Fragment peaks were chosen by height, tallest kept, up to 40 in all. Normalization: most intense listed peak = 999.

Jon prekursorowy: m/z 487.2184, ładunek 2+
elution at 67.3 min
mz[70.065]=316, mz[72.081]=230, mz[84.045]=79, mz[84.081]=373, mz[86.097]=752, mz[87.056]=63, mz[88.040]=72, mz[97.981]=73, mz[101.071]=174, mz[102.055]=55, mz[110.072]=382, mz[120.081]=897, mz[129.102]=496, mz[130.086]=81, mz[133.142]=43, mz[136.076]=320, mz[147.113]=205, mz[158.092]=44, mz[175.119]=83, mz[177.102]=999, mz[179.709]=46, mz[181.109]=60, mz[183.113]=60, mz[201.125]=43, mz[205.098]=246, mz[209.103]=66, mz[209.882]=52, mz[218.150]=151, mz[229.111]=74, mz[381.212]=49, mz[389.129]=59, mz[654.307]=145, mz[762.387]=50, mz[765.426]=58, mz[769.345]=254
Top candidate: GFDSADYAK (confidence 0.98)
Modifications: none | Formula: C43H60N10O16 | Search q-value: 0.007 | From protein: Nicalin (nra-2, A5JYX8) | Precursor neutral mass: 972.422 Da | Residues whose order the peaks leave open: G1-F2, S4-D6
Labelled peaks: {"immonium K-NH3": 84.081, "immonium D": 88.040, "immonium F": 120.081, "y1-H2O": 129.102, "y1-NH3": 130.086, "immonium Y": 136.076, "y1": 147.113, "a2": 177.102, "y2-NH3": 201.125, "b2": 205.098, "y2": 218.150, "y3": 381.212, "int(DSAD)": 389.129, "y6": 654.307, "y7": 769.345}

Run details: The sample comes from Caenorhabditis elegans. Recorded for this sample: material: whole animals, neuronal proteins labelled by TurboID; genotype: pkc-1(nj3) loss of function; pan-neuronal TurboID; time: young adult; extract: streptavidin-enriched proteins, total peptides. Protein cleavage by trypsin. MS instrument: Q Exactive HF | fragmentation: HCD.